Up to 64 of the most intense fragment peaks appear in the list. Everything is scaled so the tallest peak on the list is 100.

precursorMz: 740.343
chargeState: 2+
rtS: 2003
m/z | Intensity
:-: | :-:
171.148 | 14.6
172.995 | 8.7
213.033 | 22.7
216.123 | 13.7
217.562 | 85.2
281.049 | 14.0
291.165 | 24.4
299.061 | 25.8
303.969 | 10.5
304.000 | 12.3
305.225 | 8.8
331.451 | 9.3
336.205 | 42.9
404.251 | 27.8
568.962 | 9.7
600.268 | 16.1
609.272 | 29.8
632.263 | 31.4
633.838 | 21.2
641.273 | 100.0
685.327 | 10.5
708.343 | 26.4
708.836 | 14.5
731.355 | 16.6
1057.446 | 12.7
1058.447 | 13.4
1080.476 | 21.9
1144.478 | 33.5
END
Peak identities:
- y3, 291.17
- y4, 404.25
- y9, 1057.45
- y10, 1144.48
- y11(2+), 641.27
- b3, 336.21
- b6, 685.33
- y7-CH4SO, 731.36
- y10-CH4SO, 1080.48
- y11-CH4SO(2+), 609.27
- y11-H2O(2+), 632.26
- a2, 171.15
- precursor-CH4SO(2+), 708.34
- y9 iso1, 1058.45
Suggested sequence: VVHSFDM[+15.9949]EDIGSK (near certain, 99%)
Modifications: oxidation on M7
Molecular formula: C63H98N16O23S
Share of listed intensity explained: 60%
Bond coverage: 6 of 12
Species: Danio rerio
Stretches of unproven order: F5-D6, M7-D9, G11-K13

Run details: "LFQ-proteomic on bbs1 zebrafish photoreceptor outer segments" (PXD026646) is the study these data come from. Sample organism: Danio rerio. The peptides come from proteins digested with trypsin. The spectra come from Q Exactive HF, and fragmentation was by HCD.